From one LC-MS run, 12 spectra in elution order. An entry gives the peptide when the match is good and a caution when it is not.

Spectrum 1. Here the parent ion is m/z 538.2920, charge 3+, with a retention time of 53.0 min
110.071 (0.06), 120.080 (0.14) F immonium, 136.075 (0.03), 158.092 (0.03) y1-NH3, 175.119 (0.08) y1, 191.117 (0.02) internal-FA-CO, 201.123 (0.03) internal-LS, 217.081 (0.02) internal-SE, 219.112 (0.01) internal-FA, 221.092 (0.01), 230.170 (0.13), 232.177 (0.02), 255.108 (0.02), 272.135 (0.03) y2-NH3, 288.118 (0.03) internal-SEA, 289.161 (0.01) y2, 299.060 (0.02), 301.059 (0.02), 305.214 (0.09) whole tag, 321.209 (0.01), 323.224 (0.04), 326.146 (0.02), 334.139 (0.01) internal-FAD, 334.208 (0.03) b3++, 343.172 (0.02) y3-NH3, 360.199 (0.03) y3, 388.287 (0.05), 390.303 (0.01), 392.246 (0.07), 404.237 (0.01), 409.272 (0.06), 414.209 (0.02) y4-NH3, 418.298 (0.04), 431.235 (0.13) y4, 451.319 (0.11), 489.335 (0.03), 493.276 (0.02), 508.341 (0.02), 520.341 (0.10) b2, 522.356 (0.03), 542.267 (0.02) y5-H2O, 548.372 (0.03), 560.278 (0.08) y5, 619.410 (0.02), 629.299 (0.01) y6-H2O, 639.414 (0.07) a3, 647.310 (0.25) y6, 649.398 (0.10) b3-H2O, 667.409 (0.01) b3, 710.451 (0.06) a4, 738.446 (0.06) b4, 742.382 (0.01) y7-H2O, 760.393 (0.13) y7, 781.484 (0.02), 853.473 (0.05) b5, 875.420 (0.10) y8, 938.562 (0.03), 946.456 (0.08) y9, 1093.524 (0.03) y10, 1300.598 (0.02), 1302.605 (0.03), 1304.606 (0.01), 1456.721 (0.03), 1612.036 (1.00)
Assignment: SK[+304.2071]FADLSEAANR, 99%
PTMs: a TMTpro tag on K2 | Elemental formula: C63[13C]7H114N18[15N]2O23

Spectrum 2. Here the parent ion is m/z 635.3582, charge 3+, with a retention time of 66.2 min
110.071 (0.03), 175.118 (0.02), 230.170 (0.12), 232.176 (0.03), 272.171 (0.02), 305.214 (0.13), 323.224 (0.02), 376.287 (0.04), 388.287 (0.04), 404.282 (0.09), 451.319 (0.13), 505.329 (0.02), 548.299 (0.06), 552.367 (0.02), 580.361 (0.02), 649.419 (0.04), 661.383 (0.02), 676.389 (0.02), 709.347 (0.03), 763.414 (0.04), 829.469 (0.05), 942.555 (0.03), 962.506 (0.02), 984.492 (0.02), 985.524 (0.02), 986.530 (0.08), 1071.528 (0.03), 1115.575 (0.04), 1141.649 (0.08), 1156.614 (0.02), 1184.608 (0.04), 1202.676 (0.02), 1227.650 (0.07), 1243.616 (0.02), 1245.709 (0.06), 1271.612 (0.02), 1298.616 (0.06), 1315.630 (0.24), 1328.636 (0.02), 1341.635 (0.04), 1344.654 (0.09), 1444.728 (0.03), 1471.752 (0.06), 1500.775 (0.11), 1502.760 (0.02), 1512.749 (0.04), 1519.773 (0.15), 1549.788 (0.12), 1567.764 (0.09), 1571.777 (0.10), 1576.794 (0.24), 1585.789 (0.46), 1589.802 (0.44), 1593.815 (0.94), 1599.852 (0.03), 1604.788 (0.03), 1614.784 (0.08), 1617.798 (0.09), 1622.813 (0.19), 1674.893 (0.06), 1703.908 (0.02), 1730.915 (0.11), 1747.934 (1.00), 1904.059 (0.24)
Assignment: unassigned

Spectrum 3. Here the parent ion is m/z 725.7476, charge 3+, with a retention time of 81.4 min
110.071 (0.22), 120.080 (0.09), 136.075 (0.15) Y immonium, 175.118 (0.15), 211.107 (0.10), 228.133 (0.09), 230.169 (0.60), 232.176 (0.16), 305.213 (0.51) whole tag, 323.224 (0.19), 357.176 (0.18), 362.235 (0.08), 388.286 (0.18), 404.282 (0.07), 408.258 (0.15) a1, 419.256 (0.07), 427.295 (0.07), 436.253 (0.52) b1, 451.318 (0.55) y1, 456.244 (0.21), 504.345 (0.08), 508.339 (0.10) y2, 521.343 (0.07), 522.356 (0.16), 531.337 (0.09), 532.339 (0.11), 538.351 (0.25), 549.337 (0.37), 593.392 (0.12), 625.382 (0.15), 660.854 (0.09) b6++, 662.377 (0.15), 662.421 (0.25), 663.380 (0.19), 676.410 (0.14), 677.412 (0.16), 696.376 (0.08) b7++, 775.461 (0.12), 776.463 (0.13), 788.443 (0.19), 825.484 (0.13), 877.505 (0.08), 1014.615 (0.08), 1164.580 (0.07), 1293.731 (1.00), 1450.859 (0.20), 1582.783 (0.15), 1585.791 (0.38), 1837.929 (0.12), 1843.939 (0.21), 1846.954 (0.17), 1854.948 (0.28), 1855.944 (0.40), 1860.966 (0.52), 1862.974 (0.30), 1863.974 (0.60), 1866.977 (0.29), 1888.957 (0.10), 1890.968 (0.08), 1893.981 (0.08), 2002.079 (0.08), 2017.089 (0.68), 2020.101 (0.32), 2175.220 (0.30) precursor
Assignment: [+304.2071]-MK[+304.2071]ETAEAYLGK[+304.2071], carrying a sodium ion in place of a proton (+21.982 Da) at an undetermined site, 40%

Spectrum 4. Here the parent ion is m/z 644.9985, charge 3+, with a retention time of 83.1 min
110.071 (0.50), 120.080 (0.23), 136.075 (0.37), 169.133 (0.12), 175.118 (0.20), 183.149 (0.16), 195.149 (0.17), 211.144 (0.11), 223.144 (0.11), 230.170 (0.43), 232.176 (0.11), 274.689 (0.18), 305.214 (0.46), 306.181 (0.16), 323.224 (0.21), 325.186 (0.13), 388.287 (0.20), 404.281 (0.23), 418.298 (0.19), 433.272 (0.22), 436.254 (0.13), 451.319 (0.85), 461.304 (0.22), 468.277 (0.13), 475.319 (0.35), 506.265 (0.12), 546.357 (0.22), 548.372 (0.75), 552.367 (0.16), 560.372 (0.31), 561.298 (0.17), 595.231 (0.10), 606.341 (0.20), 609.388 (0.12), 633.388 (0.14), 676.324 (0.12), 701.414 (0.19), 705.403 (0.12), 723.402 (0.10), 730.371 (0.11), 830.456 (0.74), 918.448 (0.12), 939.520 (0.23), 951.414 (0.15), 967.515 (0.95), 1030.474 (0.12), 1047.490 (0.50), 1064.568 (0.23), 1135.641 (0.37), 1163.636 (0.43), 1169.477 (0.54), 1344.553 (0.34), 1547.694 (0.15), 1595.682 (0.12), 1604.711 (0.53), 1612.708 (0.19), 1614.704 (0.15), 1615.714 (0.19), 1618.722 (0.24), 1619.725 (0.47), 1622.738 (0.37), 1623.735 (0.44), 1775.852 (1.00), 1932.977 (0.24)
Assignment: no peptide assigned

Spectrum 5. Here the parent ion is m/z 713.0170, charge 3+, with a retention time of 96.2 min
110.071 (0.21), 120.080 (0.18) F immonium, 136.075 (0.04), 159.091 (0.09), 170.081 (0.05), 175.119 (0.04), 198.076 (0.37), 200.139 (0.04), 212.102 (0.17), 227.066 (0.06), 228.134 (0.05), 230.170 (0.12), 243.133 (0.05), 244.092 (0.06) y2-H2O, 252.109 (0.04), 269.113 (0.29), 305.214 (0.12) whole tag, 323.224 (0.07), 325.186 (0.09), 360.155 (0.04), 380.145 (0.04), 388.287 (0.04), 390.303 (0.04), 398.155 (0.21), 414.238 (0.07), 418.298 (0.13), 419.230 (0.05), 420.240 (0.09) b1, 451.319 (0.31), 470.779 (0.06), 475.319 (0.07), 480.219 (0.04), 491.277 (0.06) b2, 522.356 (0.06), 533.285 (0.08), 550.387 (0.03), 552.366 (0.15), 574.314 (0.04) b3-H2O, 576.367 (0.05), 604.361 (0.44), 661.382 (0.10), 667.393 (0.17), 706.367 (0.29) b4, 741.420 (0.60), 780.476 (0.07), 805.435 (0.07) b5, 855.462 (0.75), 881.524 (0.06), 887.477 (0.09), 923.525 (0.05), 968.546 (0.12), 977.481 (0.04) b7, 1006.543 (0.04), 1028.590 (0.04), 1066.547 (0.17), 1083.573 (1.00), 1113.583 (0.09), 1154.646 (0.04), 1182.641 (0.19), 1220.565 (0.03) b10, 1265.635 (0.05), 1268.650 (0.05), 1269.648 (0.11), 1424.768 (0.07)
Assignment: [+304.2071]-DATNVGDEGGFAPNILEN, 70%

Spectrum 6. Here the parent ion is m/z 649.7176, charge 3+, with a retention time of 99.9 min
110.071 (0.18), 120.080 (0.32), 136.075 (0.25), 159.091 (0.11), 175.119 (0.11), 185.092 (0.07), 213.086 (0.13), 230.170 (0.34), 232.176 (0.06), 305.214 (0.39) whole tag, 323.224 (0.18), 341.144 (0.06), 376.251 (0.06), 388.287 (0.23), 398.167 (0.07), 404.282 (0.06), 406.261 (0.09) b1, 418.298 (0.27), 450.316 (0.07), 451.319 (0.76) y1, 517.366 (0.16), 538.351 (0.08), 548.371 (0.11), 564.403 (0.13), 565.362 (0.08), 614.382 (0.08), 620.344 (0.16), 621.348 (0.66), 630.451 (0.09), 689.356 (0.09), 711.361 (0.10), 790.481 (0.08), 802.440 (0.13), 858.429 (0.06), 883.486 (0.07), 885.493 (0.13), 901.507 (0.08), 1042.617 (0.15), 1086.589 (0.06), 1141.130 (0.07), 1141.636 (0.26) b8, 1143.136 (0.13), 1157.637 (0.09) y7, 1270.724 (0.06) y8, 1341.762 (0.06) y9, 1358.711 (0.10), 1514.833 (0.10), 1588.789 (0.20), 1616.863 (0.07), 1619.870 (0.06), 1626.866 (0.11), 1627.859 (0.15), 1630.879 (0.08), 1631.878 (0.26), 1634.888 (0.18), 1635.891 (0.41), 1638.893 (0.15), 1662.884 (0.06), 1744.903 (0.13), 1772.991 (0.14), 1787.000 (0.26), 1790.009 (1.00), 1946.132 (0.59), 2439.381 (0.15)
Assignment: [+304.2071]-TSIAIDTIINQK[+304.2071] with a sodium ion in place of a proton (+21.982 Da) (unlocalised), 40%

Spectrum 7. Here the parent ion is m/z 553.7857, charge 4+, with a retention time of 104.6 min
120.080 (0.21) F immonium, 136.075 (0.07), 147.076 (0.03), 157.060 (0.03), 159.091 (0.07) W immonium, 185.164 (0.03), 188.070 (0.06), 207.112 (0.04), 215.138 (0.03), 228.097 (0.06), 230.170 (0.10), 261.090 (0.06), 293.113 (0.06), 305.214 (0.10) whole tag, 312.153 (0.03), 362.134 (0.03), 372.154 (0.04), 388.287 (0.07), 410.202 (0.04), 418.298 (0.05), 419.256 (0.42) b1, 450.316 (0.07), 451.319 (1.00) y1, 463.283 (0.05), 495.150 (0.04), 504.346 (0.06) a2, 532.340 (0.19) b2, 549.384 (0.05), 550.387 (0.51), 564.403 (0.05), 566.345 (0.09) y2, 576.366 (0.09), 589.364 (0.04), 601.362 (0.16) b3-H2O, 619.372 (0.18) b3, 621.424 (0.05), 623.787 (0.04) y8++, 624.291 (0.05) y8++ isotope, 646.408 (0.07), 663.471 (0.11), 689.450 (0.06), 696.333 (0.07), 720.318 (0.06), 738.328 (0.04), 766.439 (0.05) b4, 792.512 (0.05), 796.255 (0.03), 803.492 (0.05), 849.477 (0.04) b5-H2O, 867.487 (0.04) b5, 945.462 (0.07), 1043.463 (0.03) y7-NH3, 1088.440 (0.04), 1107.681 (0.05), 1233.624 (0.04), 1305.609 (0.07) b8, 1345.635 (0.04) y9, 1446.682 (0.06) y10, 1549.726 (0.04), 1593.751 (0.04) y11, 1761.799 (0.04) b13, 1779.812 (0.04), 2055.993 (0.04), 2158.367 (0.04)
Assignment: [+304.2071]-NISFTVWDVGGQDK[+304.2071] and a calcium ion in place of two protons (+37.947 Da), position not fixed by the fragments, 90%

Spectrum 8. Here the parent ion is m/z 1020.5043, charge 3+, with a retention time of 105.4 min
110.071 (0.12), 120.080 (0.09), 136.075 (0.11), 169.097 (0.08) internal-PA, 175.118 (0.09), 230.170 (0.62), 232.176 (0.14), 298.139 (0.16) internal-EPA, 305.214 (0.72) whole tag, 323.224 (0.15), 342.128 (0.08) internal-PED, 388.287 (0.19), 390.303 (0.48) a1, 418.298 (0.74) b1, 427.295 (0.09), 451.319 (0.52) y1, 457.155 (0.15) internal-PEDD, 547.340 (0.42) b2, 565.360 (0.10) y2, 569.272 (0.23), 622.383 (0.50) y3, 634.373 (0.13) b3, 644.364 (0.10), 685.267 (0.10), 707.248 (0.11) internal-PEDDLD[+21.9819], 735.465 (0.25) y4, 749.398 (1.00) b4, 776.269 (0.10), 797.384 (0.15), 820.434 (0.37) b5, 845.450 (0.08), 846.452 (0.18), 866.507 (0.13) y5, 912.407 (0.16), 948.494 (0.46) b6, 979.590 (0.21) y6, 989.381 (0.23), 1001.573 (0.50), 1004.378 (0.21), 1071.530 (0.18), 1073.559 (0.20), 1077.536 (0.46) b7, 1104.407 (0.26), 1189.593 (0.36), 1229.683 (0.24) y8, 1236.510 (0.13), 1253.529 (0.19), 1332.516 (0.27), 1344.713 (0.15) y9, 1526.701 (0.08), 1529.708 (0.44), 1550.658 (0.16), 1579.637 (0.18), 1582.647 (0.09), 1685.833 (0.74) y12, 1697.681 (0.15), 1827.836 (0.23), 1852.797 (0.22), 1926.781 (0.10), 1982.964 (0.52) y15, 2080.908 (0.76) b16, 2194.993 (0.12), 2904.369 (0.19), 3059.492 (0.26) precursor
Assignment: [+304.2071]-IESDAQEPAEPEDDLDIMLGNK[+304.2071] with a sodium ion in place of a proton (+21.982 Da) (unlocalised), 90%

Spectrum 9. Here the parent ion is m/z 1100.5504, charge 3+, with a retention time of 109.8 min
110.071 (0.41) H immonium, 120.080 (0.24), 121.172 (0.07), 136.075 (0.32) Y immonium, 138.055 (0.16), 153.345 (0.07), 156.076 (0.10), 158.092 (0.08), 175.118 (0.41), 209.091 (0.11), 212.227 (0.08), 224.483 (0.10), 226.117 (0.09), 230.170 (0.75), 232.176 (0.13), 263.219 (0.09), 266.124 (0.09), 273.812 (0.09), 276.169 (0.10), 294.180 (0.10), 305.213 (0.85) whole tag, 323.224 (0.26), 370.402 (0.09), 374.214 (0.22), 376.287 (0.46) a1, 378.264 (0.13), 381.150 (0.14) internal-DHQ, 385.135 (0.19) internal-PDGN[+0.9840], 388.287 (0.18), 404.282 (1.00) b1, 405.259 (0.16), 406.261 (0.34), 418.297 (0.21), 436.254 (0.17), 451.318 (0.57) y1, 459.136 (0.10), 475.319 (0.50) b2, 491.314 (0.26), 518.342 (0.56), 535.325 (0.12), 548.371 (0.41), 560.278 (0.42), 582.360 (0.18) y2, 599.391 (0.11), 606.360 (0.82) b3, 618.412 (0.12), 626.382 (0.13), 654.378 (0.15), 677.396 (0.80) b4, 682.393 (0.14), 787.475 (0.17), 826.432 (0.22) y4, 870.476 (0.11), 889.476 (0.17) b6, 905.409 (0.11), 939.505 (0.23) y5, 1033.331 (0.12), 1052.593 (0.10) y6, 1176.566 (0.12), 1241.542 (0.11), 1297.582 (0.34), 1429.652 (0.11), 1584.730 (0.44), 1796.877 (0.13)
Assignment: [+304.2071]-VAMAPDGN[+0.9840]GGLYC[+57.0215]ALADHQILEDMK[+304.2071] at M+1, 85%
PTMs: a TMTpro tag on the N-terminus, deamidation on N8, carbamidomethylation on C13 and a TMTpro tag on K25 | Elemental formula: C130[13C]14H230N32[15N]4O45S3

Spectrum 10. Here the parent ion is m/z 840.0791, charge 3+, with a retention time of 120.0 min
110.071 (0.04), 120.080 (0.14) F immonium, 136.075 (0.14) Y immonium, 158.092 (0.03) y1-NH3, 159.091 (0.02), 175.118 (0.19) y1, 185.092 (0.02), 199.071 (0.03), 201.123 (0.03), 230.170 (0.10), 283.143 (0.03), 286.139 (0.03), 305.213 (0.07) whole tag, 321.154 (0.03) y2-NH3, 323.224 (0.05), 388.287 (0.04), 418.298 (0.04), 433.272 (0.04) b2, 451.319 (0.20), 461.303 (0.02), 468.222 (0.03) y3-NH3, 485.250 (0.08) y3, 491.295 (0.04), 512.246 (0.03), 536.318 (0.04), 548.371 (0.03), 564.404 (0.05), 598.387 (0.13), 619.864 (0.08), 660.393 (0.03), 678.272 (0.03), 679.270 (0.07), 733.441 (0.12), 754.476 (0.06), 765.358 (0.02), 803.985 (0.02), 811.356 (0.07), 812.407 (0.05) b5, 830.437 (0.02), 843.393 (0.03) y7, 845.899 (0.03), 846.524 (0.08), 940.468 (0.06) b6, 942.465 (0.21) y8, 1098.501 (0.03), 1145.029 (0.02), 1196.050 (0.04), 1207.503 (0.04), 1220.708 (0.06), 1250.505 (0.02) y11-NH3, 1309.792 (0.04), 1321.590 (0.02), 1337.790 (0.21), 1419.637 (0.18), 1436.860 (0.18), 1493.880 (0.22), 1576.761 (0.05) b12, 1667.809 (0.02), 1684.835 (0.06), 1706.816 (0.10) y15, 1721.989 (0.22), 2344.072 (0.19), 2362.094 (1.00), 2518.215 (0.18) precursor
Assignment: [+304.2071]-AGYTDQVVIGMDVAASEFYR + a sodium ion in place of a proton (+21.982 Da) (site open), 40%

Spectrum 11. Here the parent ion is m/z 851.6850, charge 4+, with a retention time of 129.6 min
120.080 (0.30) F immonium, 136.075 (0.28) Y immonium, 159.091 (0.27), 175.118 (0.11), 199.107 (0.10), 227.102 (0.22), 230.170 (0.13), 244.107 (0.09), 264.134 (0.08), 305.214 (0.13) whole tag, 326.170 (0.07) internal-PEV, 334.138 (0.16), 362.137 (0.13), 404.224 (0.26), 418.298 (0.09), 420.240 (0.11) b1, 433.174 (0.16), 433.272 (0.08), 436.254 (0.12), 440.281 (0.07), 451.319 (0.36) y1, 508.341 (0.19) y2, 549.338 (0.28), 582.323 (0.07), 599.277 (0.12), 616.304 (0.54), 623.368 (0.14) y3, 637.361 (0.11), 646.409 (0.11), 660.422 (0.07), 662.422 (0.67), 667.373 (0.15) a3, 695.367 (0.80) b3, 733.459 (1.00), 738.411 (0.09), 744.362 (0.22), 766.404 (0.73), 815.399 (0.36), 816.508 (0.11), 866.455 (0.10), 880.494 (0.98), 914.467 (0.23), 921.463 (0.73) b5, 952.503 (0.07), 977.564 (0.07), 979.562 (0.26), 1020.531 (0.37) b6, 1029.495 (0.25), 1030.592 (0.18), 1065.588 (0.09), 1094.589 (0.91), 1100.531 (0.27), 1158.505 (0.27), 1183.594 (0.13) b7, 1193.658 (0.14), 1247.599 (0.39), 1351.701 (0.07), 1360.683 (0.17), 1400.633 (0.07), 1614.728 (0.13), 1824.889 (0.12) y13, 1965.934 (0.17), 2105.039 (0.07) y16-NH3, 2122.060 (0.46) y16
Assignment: [+304.2071]-DQFPEVYVPTVFENYVADIEVDGK[+304.2071] plus a sodium ion in place of a proton (+21.982 Da), site not determined, 40%

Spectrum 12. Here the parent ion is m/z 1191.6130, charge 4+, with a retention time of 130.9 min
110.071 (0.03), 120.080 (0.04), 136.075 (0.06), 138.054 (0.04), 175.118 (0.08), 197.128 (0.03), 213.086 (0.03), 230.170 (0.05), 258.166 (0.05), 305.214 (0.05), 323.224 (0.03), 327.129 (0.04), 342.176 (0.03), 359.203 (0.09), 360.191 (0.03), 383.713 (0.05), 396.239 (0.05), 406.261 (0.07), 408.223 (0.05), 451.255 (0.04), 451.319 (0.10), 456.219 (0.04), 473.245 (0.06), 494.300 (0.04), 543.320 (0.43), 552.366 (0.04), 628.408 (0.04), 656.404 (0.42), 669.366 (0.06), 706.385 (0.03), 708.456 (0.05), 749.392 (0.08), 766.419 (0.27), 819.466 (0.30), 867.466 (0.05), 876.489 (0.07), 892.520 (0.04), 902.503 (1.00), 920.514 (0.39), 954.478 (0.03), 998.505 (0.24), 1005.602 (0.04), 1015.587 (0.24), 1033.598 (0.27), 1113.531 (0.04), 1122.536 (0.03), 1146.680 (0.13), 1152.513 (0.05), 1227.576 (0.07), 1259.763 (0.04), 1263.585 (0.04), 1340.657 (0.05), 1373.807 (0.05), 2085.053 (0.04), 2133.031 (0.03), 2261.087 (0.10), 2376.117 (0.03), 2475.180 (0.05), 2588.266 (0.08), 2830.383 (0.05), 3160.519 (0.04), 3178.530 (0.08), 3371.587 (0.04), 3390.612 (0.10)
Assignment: no peptide assigned

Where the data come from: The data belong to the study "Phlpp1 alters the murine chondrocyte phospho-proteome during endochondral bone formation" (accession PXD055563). Material from Mus musculus was analysed. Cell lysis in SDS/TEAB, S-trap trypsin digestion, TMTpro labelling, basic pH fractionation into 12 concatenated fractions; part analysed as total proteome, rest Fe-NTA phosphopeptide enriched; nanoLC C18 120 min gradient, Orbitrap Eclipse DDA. Experimental condition: material: chondrocytes; extract: total protein (unenriched); fraction: 12. Proteolytic enzyme: trypsin.